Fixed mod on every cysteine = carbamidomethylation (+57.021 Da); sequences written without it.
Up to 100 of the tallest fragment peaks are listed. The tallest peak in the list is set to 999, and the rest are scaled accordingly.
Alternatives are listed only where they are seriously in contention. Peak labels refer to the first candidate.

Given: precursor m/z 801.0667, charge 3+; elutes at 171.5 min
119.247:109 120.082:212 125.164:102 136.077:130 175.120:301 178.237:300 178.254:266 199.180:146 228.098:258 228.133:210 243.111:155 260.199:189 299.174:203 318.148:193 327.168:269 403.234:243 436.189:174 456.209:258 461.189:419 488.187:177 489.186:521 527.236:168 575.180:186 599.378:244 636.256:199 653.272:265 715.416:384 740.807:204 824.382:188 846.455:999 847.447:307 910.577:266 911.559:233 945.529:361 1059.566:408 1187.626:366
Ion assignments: y1 at 175.120, y3 at 403.234, y6 at 715.416, y7 at 846.455, y8 at 945.529, y9 at 1059.566, y10 at 1187.626
Peptide: GGENDVAIDMIVQNVMAQLVER (fairly high)
Molecular formula: C100H169N29O35S2; Calculated monoisotopic mass: 2400.1777 Da; Precursor error: +0.2 ppm; Cleavages seen: 7 of 21; Source protein: Uridine kinase (CELE_F19B6.1, H2L2A8); Observed mass: 2400.178 Da

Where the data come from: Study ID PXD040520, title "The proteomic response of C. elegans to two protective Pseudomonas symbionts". The sample comes from Caenorhabditis elegans. The study asks how two protective Pseudomonas isolates from the natural C. elegans microbiota change the host proteome. Wild-type worms were raised on peptone-free medium plates with lawns of P. lurida MYb11, P. fluorescens MYb115 or the control E. coli OP50, and were harvested as young adults, with four biological replicates per diet. Experimental condition: material: whole body; genotype: wild type; treatment: Pseudomonas lurida MYb11; time: 12 h post L4 (young adult); medium: peptone-free medium plates. The proteins underwent trypsin digestion. The mass spectrometer used was Orbitrap Fusion Lumos, with HCD as the fragmentation method.